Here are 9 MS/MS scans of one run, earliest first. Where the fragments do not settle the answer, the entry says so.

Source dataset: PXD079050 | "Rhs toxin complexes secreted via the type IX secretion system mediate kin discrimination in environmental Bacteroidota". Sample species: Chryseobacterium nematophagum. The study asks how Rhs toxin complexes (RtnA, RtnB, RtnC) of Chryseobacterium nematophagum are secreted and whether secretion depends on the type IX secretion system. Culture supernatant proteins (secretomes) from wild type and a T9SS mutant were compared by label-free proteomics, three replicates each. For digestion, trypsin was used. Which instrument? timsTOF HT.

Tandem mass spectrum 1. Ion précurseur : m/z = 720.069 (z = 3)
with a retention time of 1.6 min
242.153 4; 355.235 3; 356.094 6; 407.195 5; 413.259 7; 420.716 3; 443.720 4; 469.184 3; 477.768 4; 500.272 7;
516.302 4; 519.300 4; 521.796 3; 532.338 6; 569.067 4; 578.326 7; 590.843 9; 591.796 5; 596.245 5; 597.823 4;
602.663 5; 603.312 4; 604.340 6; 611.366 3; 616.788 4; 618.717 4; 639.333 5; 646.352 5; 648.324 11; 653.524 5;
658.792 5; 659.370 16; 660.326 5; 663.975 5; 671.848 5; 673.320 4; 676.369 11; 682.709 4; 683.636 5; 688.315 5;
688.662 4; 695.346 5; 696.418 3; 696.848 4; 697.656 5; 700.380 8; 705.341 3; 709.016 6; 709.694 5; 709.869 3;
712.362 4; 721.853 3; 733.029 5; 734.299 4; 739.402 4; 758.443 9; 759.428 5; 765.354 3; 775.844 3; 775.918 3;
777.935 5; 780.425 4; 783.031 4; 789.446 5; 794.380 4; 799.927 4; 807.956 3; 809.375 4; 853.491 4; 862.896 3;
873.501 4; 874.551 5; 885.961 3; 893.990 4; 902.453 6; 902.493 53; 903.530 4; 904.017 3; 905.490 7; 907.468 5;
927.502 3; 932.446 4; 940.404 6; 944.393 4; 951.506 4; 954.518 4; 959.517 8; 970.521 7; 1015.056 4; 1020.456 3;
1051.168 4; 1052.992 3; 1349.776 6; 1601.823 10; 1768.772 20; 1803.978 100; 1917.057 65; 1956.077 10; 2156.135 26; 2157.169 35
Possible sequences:
  IQIPEDIKEQLIVELYSK (high, 90%)
Protein match: Small ribosomal subunit protein uS4 (rpsD, A0A3M7LGA5) | Protein's organism: Chryseobacterium nematophagum
Peaks accounted for: 242.15 b2 | 355.24 b3 | 597.82 b10(2+) | 639.33 y5 | 789.45 y13(2+) | 893.99 y15-NH3(2+) | 902.49 y15(2+) | 954.52 b16-NH3(2+) | 1349.78 y11 | 1803.98 y15 | 1917.06 y16

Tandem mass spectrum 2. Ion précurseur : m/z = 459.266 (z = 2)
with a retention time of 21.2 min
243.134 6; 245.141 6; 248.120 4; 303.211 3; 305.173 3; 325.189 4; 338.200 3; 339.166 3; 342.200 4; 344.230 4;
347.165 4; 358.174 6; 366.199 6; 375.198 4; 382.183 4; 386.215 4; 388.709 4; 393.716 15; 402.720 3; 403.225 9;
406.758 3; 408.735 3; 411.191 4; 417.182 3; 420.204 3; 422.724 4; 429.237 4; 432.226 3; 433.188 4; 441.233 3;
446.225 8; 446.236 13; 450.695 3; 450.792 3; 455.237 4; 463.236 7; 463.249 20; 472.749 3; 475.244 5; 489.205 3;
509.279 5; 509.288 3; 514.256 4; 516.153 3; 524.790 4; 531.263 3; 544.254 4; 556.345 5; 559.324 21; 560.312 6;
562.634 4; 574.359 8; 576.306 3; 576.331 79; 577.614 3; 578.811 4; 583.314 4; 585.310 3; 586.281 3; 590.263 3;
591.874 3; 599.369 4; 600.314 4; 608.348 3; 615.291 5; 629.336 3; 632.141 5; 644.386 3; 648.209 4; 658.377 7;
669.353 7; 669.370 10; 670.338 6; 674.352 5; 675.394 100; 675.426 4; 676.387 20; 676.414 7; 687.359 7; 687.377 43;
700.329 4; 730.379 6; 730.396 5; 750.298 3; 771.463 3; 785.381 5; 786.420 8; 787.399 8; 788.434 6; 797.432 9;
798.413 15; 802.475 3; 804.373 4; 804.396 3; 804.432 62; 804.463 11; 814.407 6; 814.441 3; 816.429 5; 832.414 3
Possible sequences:
  IEVLC[Carbamidomethyl]KR (high, 95%)
Protein match: peptide-methionine (R)-S-oxide reductase (msrB, A0A3M7LDZ4) | Protein's organism: Chryseobacterium nematophagum
Peaks accounted for: 243.13 b2 | 303.21 y2 | 338.20 y5(2+) | 342.20 b3 | 393.72 y6-H2O(2+) | 402.72 y6(2+) | 463.25 y3 | 576.33 y4 | 675.39 y5 | 786.42 y6-H2O | 787.40 y6-NH3 | 804.43 y6

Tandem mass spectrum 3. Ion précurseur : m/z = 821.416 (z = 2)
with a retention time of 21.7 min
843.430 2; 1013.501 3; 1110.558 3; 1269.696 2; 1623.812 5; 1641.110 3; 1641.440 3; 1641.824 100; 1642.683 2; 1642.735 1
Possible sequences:
  EAGDVGRPAALQENSK (low, 60%)
Peaks accounted for: 843.43 y8-NH3 | 1269.70 y12 | 1641.82 prec

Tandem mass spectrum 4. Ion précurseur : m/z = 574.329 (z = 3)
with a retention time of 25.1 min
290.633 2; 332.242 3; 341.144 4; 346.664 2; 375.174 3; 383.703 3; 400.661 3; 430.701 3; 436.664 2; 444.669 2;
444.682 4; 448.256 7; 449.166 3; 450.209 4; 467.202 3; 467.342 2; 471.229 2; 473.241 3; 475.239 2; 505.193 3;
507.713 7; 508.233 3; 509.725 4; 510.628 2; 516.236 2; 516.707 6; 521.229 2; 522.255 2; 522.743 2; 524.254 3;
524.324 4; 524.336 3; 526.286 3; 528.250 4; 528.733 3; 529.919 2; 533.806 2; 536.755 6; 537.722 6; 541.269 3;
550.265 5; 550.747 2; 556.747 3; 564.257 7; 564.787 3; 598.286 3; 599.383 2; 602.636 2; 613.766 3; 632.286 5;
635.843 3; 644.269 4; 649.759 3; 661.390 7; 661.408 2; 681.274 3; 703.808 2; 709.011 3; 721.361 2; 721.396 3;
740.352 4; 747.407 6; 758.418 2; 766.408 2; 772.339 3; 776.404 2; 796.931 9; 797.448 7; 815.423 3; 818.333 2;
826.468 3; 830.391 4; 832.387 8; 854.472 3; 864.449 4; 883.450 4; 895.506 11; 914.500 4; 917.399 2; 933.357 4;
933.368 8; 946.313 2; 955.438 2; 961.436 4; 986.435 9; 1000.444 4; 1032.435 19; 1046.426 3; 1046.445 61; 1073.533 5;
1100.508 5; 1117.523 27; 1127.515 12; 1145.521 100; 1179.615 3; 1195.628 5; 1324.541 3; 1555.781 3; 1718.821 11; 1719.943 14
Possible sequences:
  KVGEELGIPHHLVHR (high, 90%)
Protein match: GMP synthase [glutamine-hydrolyzing] (guaA, A0A3M7LCH9) | Protein's organism: Chryseobacterium nematophagum
Peaks accounted for: 448.26 y7(2+) | 524.34 y4 | 661.39 y5 | 747.41 y13(2+) | 796.93 y14(2+) | 826.47 b8 | 895.51 y7 | 1179.62 b11-H2O

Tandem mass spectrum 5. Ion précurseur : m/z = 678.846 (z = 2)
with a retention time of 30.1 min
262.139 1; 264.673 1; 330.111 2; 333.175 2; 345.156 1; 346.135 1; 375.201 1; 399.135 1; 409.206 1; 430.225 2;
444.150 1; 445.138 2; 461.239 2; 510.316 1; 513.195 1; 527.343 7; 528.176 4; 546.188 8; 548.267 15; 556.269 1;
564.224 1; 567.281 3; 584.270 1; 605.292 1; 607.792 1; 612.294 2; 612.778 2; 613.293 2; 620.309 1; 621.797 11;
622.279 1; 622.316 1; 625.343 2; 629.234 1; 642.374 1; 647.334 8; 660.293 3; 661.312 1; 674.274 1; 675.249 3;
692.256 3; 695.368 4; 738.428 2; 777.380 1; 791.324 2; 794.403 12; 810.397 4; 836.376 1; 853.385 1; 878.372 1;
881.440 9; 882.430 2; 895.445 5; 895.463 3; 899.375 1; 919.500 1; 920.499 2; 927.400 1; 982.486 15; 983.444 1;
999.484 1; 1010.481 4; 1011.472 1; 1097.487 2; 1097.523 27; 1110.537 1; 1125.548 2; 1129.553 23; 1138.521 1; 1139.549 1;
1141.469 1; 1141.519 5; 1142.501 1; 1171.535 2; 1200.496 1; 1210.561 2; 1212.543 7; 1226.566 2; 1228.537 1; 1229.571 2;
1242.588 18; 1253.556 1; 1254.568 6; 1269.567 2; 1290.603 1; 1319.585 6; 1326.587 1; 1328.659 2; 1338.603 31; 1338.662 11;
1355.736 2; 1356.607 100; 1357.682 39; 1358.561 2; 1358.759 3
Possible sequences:
  INFTADKSAFDK (very high, 99%)
Protein match: Electron transfer flavoprotein subunit beta (D1631_11605, A0A3M7TG19) | Protein's organism: Chryseobacterium nematophagum
Peaks accounted for: 262.14 y2 | 375.20 b3 | 409.21 y3 | 430.23 b8-H2O(2+) | 548.27 b10(2+) | 556.27 y10-H2O(2+) | 567.28 y5 | 613.29 y11-H2O(2+) | 695.37 y6 | 810.40 y7 | 881.44 y8 | 982.49 y9 | 1129.55 y10 | 1210.56 b11 | 1226.57 y11-NH3
Likely interfering peptide: QSMDTFVSQADK (2+, m/z 678.81): 333.18 y3 | 647.33 y6 | 794.40 y7 | 895.45 y8 | 1010.48 y9 | 1141.52 y10

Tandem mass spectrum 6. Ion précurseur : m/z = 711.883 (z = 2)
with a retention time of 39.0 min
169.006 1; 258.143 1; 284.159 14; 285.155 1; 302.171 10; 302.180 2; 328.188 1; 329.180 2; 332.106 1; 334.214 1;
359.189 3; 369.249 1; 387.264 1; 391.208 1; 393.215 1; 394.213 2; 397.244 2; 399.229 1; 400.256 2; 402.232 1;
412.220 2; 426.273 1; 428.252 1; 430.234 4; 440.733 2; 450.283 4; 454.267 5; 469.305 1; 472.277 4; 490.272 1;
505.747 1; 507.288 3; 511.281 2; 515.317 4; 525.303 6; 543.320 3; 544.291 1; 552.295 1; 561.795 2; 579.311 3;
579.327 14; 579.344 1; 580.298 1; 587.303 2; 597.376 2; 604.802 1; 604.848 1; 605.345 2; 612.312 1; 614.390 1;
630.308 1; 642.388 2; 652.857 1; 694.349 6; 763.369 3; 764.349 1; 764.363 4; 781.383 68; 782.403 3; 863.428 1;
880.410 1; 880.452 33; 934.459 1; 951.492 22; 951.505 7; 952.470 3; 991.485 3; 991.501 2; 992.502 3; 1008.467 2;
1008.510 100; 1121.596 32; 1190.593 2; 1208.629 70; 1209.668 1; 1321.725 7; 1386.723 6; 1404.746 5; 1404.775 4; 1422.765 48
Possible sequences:
  TLSLGAVSDEFKR (very high, 99%)
Protein match: Aminopeptidase P family protein (D1632_08100, A0A3M7LA11) | Protein's organism: Chryseobacterium nematophagum
Peaks accounted for: 284.16 b3-H2O | 302.17 b3 | 329.18 SLGA internal | 397.24 b4-H2O | 440.73 y7(2+) | 450.28 y3 | 454.27 b5-H2O | 472.28 b5 | 515.32 a6 | 525.30 b6-H2O | 543.32 b6 | 552.30 y10-H2O(2+) | 579.33 y4 | 614.39 a7 | 642.39 b7 | 652.86 y12-NH3(2+) | 694.35 y5 | 763.37 y6-H2O | 764.36 y6-NH3 | 781.38 y6 | 863.43 y7-NH3 | 880.45 y7 | 934.46 y8-NH3 | 951.49 y8 | 991.49 y9-NH3 | 1008.51 y9 | 1121.60 y10 | 1208.63 y11 | 1321.73 y12 | 1422.77 prec

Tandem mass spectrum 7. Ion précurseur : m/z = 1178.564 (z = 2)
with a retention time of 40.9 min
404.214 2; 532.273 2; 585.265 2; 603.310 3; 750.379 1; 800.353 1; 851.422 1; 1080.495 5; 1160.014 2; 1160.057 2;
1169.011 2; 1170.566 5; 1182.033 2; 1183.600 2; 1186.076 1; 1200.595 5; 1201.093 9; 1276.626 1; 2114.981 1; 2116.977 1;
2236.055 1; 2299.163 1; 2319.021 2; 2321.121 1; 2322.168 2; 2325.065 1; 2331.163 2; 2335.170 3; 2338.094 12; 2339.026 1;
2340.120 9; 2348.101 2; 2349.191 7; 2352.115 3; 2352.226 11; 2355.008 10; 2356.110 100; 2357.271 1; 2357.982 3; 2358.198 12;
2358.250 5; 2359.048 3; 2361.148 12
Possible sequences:
  LQNDNNTSYLIDNTFAQQEK (high, 90%)
Protein match: Fe-S cluster assembly protein SufD (sufD, A0A3M7LH30) | Protein's organism: Chryseobacterium nematophagum
Peaks accounted for: 404.21 y3 | 532.27 y4 | 585.27 b5 | 603.31 y5 | 750.38 y6 | 800.35 b7 | 851.42 y7 | 1080.50 y9 | 1276.63 b11 | 2114.98 y18 | 2356.11 prec

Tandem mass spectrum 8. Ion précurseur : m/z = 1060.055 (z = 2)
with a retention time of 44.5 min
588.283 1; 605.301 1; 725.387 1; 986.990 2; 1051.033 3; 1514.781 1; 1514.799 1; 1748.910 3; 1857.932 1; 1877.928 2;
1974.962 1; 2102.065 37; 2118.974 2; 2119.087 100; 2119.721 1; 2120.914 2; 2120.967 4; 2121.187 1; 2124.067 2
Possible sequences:
  QLEPHPWDALSADLKVGDK (high, 90%)
Protein match: Small ribosomal subunit protein bS1 (D1631_12990, A0A3M7L991) | Protein's organism: Chryseobacterium nematophagum
Peaks accounted for: 588.28 b5-NH3 | 605.30 b5 | 986.99 b18(2+) | 1051.03 prec-H2O(2+) | 1514.78 y14 | 1748.91 y16 | 1857.93 b17 | 1877.93 y17

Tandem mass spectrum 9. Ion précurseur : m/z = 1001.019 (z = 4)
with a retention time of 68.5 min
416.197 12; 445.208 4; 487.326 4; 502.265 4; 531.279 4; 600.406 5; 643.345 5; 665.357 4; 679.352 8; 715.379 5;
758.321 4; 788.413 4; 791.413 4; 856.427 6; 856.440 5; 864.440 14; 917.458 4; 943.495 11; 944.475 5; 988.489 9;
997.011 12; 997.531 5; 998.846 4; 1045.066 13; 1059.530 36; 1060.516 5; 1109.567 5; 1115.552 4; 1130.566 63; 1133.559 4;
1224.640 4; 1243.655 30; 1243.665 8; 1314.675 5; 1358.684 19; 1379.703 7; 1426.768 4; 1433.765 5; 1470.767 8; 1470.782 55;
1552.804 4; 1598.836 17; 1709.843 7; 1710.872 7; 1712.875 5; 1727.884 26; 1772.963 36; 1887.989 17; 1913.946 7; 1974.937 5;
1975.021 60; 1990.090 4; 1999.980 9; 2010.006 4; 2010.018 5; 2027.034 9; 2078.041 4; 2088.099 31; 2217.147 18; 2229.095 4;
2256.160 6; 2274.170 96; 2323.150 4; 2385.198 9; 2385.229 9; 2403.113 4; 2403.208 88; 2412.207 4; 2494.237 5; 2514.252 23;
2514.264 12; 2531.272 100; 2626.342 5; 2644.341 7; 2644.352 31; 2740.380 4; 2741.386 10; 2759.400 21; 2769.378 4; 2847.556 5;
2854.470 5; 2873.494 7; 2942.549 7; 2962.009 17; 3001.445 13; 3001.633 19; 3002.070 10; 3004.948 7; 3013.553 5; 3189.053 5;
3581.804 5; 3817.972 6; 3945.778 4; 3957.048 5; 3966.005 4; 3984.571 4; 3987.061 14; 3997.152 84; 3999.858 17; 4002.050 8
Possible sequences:
  GQMVKPFEAAALNLQEGEISDPIESEFGYHIIQLVK (very high, 99%)
Peaks accounted for: 416.20 b4 | 445.21 PFEA internal | 487.33 y4 | 502.27 KPFE internal | 600.41 y5 | 679.35 b13(2+) | 788.41 b7 | 791.41 b15-NH3(2+) | 864.44 b16(2+) | 917.46 b8 | 988.49 b9 | 1059.53 b10 | 1130.57 b11 | 1243.66 b12 | 1379.70 y24(2+) | 1470.78 b14 | 1598.84 b15 | 1727.88 b16 | 1772.96 y15 | 1887.99 y16 | 1913.95 b18 | 1975.02 y17 | 2010.01 b19-NH3 | 2027.03 b19 | 2088.10 y18 | 2217.15 y19 | 2229.10 b21 | 2256.16 y20-H2O | 2274.17 y20 | 2385.20 y21-H2O | 2403.21 y21 | 2514.25 y22-NH3 | 2531.27 y22 | 2626.34 y23-H2O | 2644.35 y23 | 2740.38 y24-H2O | 2741.39 y24-NH3 | 2854.47 y25-NH3 | 3013.55 y27